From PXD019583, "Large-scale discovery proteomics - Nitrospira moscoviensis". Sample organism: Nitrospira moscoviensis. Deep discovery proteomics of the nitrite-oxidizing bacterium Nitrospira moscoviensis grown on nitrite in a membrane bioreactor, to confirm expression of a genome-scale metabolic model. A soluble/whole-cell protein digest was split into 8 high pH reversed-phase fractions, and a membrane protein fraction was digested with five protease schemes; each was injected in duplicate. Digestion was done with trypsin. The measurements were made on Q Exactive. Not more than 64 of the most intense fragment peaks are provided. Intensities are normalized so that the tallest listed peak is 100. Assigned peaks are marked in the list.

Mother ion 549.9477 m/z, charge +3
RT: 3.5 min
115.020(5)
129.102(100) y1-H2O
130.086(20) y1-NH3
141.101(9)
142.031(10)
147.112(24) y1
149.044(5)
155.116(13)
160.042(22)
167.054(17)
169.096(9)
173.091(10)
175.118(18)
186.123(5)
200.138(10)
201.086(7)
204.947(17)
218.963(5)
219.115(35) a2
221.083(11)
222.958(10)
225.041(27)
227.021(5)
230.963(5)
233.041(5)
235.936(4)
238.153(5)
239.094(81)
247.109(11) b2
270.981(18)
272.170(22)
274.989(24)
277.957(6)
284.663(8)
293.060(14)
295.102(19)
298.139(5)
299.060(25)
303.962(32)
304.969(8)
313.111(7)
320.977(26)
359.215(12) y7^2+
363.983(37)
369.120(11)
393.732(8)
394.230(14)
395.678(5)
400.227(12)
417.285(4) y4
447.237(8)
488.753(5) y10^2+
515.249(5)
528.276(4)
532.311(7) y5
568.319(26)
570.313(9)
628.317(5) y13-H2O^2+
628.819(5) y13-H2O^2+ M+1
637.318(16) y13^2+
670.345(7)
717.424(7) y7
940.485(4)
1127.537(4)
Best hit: M[Oxidation]VKPAESGDGKDAAKK [90%]
Mods: oxidation on M1
Chemical formula: C68H118N20O25S
Theoretical neutral mass: 1646.8298 Da
Mass error: -5.2 ppm
Explained intensity: 27%
Cleavages seen: 7 of 15
From protein: ATP-dependent Clp protease proteolytic subunit (clpP, A0A0K2G6Z7)
Order not fixed by the main ion series: M1-V2, P4-E6, S7-D9, G10-K11, A13-K15